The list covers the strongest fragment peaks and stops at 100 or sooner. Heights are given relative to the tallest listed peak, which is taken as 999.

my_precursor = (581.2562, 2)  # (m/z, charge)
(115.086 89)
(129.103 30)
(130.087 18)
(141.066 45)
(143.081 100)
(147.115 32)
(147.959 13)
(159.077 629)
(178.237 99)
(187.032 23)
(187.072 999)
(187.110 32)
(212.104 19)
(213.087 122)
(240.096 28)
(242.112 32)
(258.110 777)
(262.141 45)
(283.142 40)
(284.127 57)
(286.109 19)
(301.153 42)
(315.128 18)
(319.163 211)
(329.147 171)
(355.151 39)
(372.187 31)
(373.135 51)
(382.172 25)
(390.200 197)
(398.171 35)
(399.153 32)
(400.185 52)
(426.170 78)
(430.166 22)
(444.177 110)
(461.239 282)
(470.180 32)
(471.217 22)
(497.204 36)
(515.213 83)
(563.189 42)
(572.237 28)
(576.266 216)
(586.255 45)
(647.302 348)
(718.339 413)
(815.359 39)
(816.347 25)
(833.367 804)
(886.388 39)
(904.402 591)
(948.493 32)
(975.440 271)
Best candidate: DAAADAGADAKDA
Assignment confidence: high
Precursor error: +2.8 ppm
Share of listed intensity explained: 73%
Backbone bonds with an ion: 6 of 12
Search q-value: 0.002
Source protein: Uncharacterized protein (I4F81_008190, A0ACC3C6P9)
Order not fixed by the main ion series: D1-A2, A8-A13
Assigned peaks:
mz,ion
647.302,y7
718.339,y8
833.367,y9
904.402,y10
975.440,y11
187.072,b2
258.110,b3
329.147,b4
444.177,b5
515.213,b6
572.237,b7
815.359,y9-H2O
816.347,y9-NH3
886.388,y10-H2O
240.096,b3-H2O
497.204,b6-H2O
159.077,a2
301.153,a4
115.086,internal AA-CO
143.081,internal AA

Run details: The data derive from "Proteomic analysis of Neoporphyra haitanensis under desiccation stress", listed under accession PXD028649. Biological source: Pyropia haitanensis. Conditions of this sample: material: thalli; treatment: desiccation to 5% relative water content. Protein cleavage by trypsin. These are HCD spectra acquired on Orbitrap Fusion Lumos.